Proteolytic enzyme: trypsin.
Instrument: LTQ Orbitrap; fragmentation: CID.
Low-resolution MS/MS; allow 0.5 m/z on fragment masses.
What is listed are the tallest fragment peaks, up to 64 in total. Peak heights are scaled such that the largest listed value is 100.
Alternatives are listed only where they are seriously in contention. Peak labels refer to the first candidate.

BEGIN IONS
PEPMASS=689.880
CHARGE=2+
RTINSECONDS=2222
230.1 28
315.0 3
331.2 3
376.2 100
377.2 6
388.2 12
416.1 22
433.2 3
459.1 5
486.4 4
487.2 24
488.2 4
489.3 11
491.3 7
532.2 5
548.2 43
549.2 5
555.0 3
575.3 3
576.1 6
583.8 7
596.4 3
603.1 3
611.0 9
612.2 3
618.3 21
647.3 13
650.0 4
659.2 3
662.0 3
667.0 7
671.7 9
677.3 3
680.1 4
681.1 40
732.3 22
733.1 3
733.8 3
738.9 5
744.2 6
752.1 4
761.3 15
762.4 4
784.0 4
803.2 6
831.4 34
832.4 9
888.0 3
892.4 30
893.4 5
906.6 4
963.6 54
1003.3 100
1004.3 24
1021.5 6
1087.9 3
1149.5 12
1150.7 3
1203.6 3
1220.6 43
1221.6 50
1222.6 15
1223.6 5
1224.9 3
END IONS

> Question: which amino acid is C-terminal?
Lysine, i.e. K.

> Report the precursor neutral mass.
In daltons, 1377.745, from (m/z − 1.00728) × 2.

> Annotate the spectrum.
376.2,y1 +K(tmt)
491.3,y2 +D
548.2,y3 +G
647.3,y4 +V
761.3,y5 +N
892.4,y6 +M
963.6,y7 +A
416.1,b1 +(tmt)-W
487.2,b2 +A
618.3,b3 +M
732.3,b4 +N
831.4,b5 +V
1003.3,b7 +GD
388.2,a1
681.1,precursor-H2O 2+
377.2,y1 M+1
488.2,b2 M+1
549.2,y3 M+1
733.1,b4 M+1
762.4,y5 M+1
832.4,b5 M+1
893.4,y6 M+1
1004.3,b7 M+1

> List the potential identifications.
(tmt)-WAMNVGDK(tmt)
Estimated confidence: high

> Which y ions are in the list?
y1, y2, y3, y4, y5, y6 and y7.

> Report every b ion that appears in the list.
b1, b2, b3, b4, b5 and b7.

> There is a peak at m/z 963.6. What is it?
m/z: 963.6 | Ion: y7 | Description: the last 7 residues (AMNVGDK), charge 1+